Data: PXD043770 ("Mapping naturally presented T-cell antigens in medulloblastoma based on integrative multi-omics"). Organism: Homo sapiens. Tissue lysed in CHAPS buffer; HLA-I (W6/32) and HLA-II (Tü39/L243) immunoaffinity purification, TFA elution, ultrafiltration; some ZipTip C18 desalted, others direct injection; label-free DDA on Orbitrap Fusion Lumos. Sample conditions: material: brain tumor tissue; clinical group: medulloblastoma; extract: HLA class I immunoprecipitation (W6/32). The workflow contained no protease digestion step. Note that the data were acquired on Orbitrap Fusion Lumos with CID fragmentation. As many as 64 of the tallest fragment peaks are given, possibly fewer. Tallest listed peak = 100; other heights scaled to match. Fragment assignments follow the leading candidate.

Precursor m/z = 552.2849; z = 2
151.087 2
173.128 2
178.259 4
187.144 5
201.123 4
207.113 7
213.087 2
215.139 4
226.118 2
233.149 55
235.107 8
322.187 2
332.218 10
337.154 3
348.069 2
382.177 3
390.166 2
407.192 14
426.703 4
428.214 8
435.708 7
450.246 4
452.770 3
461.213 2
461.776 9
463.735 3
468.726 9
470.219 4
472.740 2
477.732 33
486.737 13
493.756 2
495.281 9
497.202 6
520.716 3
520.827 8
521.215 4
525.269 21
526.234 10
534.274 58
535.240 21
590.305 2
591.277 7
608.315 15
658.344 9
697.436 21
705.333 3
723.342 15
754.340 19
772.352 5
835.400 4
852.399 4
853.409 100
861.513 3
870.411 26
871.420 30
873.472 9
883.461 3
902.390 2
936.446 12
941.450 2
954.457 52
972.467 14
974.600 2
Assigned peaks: 173.128 -> int(VT-28) | 201.123 -> int(VT) | 213.087 -> b2-18 | 215.139 -> y2-18 | 233.149 -> y2 | 332.218 -> y3 | 428.214 -> b4-18 | 477.732 -> b8-18^2 | 486.737 -> b8^2 | 495.281 -> y4 | 591.277 -> b5-18 | 658.344 -> y5 | 754.340 -> b6-18 | 772.352 -> b6 | 853.409 -> b7-18 | 871.420 -> b7 | 873.472 -> y7 | 954.457 -> b8-18 | 972.467 -> b8
Putative peptide: ETSKYYVTI
Probability correct: 99%
Modified residues: none
Formula: C51H78N10O17
Calculated mass: 1102.5546 Da
Share of listed intensity explained: 53%
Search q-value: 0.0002